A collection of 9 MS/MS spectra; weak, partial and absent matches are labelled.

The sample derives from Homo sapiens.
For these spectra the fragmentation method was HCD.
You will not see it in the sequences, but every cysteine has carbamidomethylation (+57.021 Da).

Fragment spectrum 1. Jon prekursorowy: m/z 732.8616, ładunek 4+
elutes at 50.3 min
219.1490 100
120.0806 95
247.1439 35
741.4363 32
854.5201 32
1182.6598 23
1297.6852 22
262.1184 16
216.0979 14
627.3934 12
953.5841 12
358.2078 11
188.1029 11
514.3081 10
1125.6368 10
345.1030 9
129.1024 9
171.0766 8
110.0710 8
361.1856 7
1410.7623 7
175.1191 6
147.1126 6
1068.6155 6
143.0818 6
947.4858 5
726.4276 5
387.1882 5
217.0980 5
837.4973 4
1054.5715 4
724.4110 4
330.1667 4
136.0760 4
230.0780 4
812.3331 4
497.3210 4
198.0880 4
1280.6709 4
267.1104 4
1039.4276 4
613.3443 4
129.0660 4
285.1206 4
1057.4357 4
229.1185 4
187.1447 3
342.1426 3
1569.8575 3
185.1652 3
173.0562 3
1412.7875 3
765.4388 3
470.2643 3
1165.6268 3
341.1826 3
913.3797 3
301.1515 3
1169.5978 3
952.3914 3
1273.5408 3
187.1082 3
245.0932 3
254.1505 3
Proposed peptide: VFNTSGGSHSGQNSGTLN[Deamidated]GGDVINLRPNK (confidence 99%)
Source protein: Ras-related protein Rab-23 (RAB23, Q9ULC3); Taxon: Homo sapiens; Stretches of unproven order: V1-F2, T4-T16, P27-N28
Marked peaks: 110.0710 (imm H), 120.0806 (imm F), 129.1024 (y1-H2O), 147.1126 (y1), 173.0562 (internal N[Deamidated]G), 188.1029 (internal NT-CO), 198.0880 (internal NT-H2O), 216.0979 (internal NT), 219.1490 (a2), 229.1185 (internal LN[Deamidated]), 230.0780 (internal N[Deamidated]GG), 247.1439 (b2), 262.1184 (internal FN), 330.1667 (internal TLN[Deamidated]), 341.1826 (y3-NH3), 345.1030 (internal N[Deamidated]GGD), 358.2078 (y3), 361.1856 (b3), 387.1882 (internal GTLN[Deamidated]), 497.3210 (internal INLR), 514.3081 (y4), 627.3934 (y5), 724.4110 (y6-NH3), 741.4363 (y6), 837.4973 (y7-NH3), 854.5201 (y7), 953.5841 (y8), 1068.6155 (y9), 1125.6368 (y10), 1165.6268 (y11-NH3), 1182.6598 (y11), 1297.6852 (y12), 1410.7623 (y13)

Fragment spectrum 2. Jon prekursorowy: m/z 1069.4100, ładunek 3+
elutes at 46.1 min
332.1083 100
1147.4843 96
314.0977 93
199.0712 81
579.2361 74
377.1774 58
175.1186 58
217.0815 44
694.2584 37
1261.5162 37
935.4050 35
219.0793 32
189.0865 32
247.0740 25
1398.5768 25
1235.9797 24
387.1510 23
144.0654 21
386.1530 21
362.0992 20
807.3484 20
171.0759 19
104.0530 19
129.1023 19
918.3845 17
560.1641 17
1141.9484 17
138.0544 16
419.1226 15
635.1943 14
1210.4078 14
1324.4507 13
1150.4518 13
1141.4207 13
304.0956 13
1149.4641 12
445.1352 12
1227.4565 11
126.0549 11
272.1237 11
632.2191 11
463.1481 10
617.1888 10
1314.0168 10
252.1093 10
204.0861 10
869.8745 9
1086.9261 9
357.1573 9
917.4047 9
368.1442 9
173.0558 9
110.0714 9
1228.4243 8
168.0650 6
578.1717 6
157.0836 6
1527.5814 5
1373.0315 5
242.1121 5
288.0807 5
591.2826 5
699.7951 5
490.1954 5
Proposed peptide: TDMDGVGDQCDN[Deamidated]CPLEHNPDQLDSDSDR (confidence 60%); TDMDGVGDQ[Deamidated]CDNCPLEHNPDQLDSDSDR (confidence 20%); something else (confidence 20%)
The fragments leave the site open.
Source protein: Thrombospondin-1 (THBS1, P07996); Taxon: Homo sapiens
Marked peaks for the leading candidate: 104.0530 (imm M), 110.0714 (imm H), 173.0558 (internal DG), 175.1186 (y1), 189.0865 (a2), 199.0712 (b2-H2O), 217.0815 (b2), 219.0793 (internal DM-CO), 247.0740 (internal DM), 252.1093 (internal HN), 272.1237 (internal DGV), 304.0956 (internal MDG), 362.0992 (internal DMD), 377.1774 (y3), 419.1226 (internal DMDG), 445.1352 (b4-H2O), 463.1481 (b4), 579.2361 (y5), 694.2584 (y6), 699.7951 (y12++), 807.3484 (y7), 918.3845 (y8-NH3), 935.4050 (y8), 1147.4843 (y10), 1261.5162 (y11), 1398.5768 (y12)

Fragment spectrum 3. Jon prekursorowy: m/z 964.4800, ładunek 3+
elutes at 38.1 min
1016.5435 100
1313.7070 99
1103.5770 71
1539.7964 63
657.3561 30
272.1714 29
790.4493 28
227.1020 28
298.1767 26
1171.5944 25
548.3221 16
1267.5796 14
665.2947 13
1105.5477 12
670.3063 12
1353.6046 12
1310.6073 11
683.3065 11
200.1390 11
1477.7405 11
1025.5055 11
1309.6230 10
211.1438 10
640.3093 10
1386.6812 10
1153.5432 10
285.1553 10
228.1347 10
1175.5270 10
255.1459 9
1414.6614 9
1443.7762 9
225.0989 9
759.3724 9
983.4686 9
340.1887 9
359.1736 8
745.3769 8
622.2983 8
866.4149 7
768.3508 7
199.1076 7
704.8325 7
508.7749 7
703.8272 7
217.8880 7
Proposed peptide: [Carbamyl]-LQSHSSPEGKEEPEPLSPELEYIPR (confidence 90%)
Source protein: Probable thioesterase PNKD (PNKD, Q8N490); Taxon: Homo sapiens; Stretches of unproven order: L1-Q2, S3-S6, P7-E12, P13-E14, P15-L16, P18-E19, L20-E21, Y22-I23, P24-R25
Marked peaks: 199.1076 (internal PE-CO), 211.1438 (internal PL), 225.0989 (internal SH), 227.1020 (internal PE), 255.1459 (y2-NH3), 272.1714 (y2), 285.1553 (b2), 298.1767 (internal PLS), 340.1887 (internal EPL), 508.7749 (y8++), 548.3221 (y4), 657.3561 (y11++), 665.2947 (b6-H2O), 670.3063 (internal PEGKEE), 683.3065 (b6), 745.3769 (internal PELEYI), 790.4493 (y6), 1016.5435 (y8), 1103.5770 (y9), 1310.6073 (b23++), 1313.7070 (y11), 1539.7964 (y13)

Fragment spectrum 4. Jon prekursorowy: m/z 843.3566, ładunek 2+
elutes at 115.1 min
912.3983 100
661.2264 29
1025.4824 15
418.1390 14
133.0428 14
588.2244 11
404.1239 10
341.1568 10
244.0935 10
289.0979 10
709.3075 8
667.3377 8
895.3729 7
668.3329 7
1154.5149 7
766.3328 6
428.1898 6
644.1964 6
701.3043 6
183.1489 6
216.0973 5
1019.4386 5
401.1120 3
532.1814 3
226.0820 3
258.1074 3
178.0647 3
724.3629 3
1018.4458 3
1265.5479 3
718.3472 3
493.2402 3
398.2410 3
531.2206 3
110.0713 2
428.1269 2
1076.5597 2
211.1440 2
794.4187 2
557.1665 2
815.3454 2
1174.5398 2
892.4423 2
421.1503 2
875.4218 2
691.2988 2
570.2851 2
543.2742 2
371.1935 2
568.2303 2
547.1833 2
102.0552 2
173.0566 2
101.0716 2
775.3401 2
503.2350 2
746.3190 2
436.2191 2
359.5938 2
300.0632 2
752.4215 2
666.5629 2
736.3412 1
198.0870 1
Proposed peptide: NECQEIPNICSHGQ (confidence 99%)
Source protein: Fibrillin-1 (FBN1, P35555); Taxon: Homo sapiens; Stretches of unproven order: N1-E2, H12-Q14
Marked peaks: 101.0716 (imm Q), 102.0552 (imm E), 110.0713 (imm H), 133.0428 (imm C(cam)), 183.1489 (internal IP-CO), 211.1440 (internal IP), 216.0973 (a2), 226.0820 (b2-H2O), 244.0935 (b2), 258.1074 (internal QE), 289.0979 (internal CQ), 341.1568 (y3), 371.1935 (internal QEI), 404.1239 (b3), 418.1390 (internal ECQ), 428.1898 (y4), 531.2206 (internal CQEI), 532.1814 (b4), 547.1833 (internal ECQE), 588.2244 (y5), 644.1964 (b5-NH3), 661.2264 (b5), 701.3043 (y6), 709.3075 (internal PNICSH), 815.3454 (y7), 895.3729 (y8-NH3), 912.3983 (y8), 1025.4824 (y9), 1154.5149 (y10), 1265.5479 (y11-NH3)

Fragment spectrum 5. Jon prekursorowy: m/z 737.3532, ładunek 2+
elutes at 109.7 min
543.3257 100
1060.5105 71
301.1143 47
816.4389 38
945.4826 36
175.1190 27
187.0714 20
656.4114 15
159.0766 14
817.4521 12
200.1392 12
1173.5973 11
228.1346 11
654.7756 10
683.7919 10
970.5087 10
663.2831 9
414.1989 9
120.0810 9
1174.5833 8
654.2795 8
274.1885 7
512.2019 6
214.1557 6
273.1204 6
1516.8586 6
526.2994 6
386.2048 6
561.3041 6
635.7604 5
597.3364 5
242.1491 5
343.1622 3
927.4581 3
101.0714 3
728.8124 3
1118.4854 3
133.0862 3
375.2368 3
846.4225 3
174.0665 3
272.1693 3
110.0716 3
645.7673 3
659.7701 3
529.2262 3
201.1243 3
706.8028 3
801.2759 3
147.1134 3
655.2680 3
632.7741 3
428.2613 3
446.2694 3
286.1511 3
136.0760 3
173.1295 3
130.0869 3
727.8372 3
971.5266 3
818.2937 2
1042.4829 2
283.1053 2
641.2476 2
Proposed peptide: DANLDECIPATVR (confidence 99%)
Source protein: 2-aminomuconic semialdehyde dehydrogenase (ALDH8A1, Q9H2A2); Taxon: Homo sapiens; Stretches of unproven order: D1-A2
Marked peaks: 159.0766 (a2), 173.1295 (internal TV-CO), 175.1190 (y1), 187.0714 (b2), 200.1392 (internal NL-CO), 201.1243 (internal TV), 228.1346 (internal NL), 273.1204 (a3), 274.1885 (y2), 283.1053 (b3-H2O), 301.1143 (b3), 343.1622 (internal NLD), 375.2368 (y3), 386.2048 (a4), 414.1989 (b4), 428.2613 (y4-H2O), 446.2694 (y4), 512.2019 (b5-NH3), 526.2994 (y5-NH3), 529.2262 (b5), 543.3257 (y5), 641.2476 (b6-NH3), 656.4114 (y6), 801.2759 (b7-NH3), 816.4389 (y7), 818.2937 (b7), 945.4826 (y8), 1060.5105 (y9), 1173.5973 (y10)

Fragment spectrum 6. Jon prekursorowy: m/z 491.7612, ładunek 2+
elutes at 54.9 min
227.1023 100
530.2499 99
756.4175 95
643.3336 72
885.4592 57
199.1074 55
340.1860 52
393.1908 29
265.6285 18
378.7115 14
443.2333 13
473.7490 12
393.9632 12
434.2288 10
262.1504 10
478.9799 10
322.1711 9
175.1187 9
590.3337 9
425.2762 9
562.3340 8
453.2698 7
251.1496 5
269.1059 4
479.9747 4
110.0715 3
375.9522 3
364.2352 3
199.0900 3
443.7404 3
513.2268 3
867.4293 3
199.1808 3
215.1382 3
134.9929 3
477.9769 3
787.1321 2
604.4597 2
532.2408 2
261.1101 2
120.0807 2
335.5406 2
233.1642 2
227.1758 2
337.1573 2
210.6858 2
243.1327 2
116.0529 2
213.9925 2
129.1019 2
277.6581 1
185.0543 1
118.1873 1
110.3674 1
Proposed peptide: PELLHMSR (confidence 99%)
Source protein: Acetylcholine receptor subunit delta (CHRND, Q07001); Taxon: Homo sapiens; Stretches of unproven order: none
Marked peaks: 110.0715 (imm H), 175.1187 (y1), 199.1074 (a2), 199.1808 (internal LL-CO), 215.1382 (internal EL-CO), 227.1023 (b2), 227.1758 (internal LL), 243.1327 (internal EL), 251.1496 (internal LH), 262.1504 (y2), 265.6285 (y4++), 269.1059 (internal HM), 322.1711 (y5++), 340.1860 (b3), 364.2352 (internal LLH), 378.7115 (y6++), 393.1908 (y3), 425.2762 (a4), 434.2288 (y7-H2O++), 443.2333 (y7++), 453.2698 (b4), 513.2268 (y4-NH3), 530.2499 (y4), 562.3340 (a5), 590.3337 (b5), 643.3336 (y5), 756.4175 (y6), 885.4592 (y7)

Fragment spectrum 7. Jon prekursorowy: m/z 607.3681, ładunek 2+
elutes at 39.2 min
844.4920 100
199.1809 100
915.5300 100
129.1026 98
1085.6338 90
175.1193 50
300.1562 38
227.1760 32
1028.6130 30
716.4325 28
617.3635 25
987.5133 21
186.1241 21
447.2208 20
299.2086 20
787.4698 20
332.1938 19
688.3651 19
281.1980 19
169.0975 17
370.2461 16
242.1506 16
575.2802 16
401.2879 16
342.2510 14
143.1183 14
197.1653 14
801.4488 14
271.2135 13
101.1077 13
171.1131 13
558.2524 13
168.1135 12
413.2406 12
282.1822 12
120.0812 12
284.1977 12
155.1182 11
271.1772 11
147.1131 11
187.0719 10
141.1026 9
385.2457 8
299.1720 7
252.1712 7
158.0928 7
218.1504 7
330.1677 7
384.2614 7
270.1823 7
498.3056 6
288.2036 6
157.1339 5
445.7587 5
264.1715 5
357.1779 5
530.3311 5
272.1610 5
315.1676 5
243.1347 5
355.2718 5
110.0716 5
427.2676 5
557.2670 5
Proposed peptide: KGLAGAVSELLR (confidence 99%)
Source protein: Talin-1 (TLN1, Q9Y490); Taxon: Homo sapiens; Stretches of unproven order: none
Marked peaks: 101.1077 (a1), 143.1183 (internal GL-CO), 158.0928 (y1-NH3), 168.1135 (b2-H2O), 169.0975 (b2-NH3), 171.1131 (internal GL), 175.1193 (y1), 186.1241 (b2), 199.1809 (internal LL-CO), 227.1760 (internal LL), 242.1506 (internal GLA), 243.1347 (internal EL), 271.1772 (y2-NH3), 271.2135 (a3), 281.1980 (b3-H2O), 282.1822 (b3-NH3), 288.2036 (y2), 299.1720 (internal GLAG), 299.2086 (b3), 315.1676 (internal GAVS), 330.1677 (internal SEL), 342.2510 (a4), 370.2461 (b4), 384.2614 (y3-NH3), 401.2879 (y3), 427.2676 (b5), 498.3056 (b6), 530.3311 (y4), 617.3635 (y5), 716.4325 (y6), 787.4698 (y7), 844.4920 (y8), 915.5300 (y9), 1028.6130 (y10), 1085.6338 (y11)

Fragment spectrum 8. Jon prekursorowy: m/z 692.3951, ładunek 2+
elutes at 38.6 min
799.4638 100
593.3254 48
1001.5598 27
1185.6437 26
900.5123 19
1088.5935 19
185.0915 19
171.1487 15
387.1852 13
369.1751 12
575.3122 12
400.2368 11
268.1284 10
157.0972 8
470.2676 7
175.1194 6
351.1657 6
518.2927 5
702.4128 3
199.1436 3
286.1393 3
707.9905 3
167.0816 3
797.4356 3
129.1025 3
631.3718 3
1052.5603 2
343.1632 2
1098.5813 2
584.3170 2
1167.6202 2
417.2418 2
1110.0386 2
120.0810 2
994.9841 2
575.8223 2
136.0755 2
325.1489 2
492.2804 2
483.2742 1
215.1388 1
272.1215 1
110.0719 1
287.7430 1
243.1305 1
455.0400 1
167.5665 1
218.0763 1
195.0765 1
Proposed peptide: VVPSTTPALTIER (confidence 99%)
Source protein: L-serine dehydratase/L-threonine deaminase (SDS, P20132); Taxon: Homo sapiens; Stretches of unproven order: I11-E12
Marked peaks: 157.0972 (internal PS-CO), 167.0816 (internal PS-H2O), 171.1487 (a2), 175.1194 (y1), 185.0915 (internal PS), 199.1436 (b2), 215.1388 (internal LT), 268.1284 (internal PST-H2O), 286.1393 (internal PST), 387.1852 (internal PSTT), 400.2368 (y7++), 417.2418 (y3), 492.2804 (y9-H2O++), 518.2927 (y4), 584.3170 (y11-H2O++), 593.3254 (y11++), 631.3718 (y5), 702.4128 (y6), 799.4638 (y7), 900.5123 (y8), 1001.5598 (y9), 1088.5935 (y10), 1185.6437 (y11)

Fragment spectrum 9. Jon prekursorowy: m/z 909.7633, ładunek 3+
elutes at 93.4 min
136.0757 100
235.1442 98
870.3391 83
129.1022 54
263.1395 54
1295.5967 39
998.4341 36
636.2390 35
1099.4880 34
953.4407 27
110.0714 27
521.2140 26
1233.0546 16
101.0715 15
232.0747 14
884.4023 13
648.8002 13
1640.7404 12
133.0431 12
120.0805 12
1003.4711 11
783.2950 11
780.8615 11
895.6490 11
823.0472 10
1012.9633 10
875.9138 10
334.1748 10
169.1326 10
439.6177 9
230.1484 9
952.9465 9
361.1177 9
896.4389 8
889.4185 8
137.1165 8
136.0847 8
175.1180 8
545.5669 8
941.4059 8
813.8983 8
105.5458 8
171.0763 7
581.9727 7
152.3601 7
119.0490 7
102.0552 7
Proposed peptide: VYACEVTHQGLSSPVTKSFN[Deamidated]RGEC (confidence 90%)
Stretches of unproven order: V1-Y2, C4-V6, H8-S13, P14-V15, R21-C24
Marked peaks: 101.0715 (imm Q), 102.0552 (imm E), 110.0714 (imm H), 120.0805 (imm F), 133.0431 (imm C(cam)), 136.0757 (imm Y), 230.1484 (internal TK), 232.0747 (internal AC), 235.1442 (a2), 263.1395 (b2), 334.1748 (b3), 361.1177 (internal ACE), 521.2140 (y4), 636.2390 (y5), 783.2950 (y6), 870.3391 (y7), 875.9138 (y16-NH3++), 952.9465 (y17++), 998.4341 (y8), 1003.4711 (y18++), 1099.4880 (y9), 1233.0546 (y22++), 1295.5967 (y11)